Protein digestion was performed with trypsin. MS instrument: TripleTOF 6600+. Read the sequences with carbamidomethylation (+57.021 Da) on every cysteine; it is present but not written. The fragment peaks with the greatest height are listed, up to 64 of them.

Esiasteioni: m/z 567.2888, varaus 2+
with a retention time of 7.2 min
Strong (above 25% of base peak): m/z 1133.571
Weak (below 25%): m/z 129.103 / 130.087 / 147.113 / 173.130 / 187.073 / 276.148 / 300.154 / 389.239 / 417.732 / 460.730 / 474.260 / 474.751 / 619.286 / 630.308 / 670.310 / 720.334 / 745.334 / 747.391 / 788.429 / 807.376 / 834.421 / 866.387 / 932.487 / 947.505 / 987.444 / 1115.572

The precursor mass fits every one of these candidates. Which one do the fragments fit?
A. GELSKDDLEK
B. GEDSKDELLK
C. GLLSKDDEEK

A. Series b and y, matched ions: 11 for A, 5 for B and 2 for C.

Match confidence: near certain, 99%
Assigned peaks: {"129.103": "y1-H2O", "130.087": "y1-NH3", "147.113": "y1", "187.073": "b2", "300.154": "b3", "389.239": "y3", "474.260": "y8++", "619.286": "y5", "630.308": "b6", "745.334": "b7", "747.391": "y6", "834.421": "y7", "947.505": "y8", "1133.571": "p"}